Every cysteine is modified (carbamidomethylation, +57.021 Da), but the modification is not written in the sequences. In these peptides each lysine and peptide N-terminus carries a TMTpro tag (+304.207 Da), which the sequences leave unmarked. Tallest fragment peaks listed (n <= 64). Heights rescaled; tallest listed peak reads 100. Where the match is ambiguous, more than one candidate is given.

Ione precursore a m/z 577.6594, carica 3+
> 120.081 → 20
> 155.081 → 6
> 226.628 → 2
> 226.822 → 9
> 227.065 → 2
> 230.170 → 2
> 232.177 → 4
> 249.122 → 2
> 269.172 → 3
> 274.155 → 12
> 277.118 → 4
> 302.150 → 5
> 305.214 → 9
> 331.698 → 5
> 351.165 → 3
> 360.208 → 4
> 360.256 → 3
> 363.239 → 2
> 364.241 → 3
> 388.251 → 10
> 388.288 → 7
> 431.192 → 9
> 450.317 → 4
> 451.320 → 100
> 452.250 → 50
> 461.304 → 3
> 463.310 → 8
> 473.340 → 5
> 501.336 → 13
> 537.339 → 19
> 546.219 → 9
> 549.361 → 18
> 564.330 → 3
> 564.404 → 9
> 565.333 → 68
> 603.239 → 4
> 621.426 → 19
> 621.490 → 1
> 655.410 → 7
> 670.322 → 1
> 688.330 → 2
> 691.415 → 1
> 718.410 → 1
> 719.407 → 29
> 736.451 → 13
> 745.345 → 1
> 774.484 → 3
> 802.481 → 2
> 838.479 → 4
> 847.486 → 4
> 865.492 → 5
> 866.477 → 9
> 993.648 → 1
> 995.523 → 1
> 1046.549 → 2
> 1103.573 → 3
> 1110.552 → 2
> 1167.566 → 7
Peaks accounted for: {"y1": 451.32, "y2": 564.40, "y3": 621.43, "y4": 736.45, "y5": 865.49, "b1": 452.25, "b2": 565.33, "b4": 719.41, "b5": 866.48, "b6": 995.52, "b7": 1110.55, "b8": 1167.57, "y5-H2O": 847.49, "b2-CH4SO": 501.34, "b4-CH4SO": 655.41, "b5-CH4SO": 802.48, "b7-CH4SO": 1046.55, "b8-CH4SO": 1103.57, "a2": 537.34, "a4": 691.42, "a5": 838.48, "internal-PG": 155.08, "internal-FE-CO": 249.12, "internal-FE": 277.12, "internal-PGF": 302.15, "internal-PGFE": 431.19, "internal-PGFED": 546.22, "internal-PGFEDG": 603.24, "immonium F": 120.08, "cleaved tag": 305.21}
Leading candidate: M(ox)IPGFEDGIK [firm]
Modified residues: oxidation on M1 | Chemical formula: C66[13C]14H129N13[15N]4O22S | Theoretical neutral mass: 1729.9570 Da | Error: -0.4 ppm | Intensity explained: 78% | Bond coverage: 8 of 9 | Neutral mass: 1729.956 Da | Order not fixed by the main ion series: P3-G4

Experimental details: Enzymatic digestion was performed using trypsin. Instrument for these spectra: Orbitrap Fusion Lumos.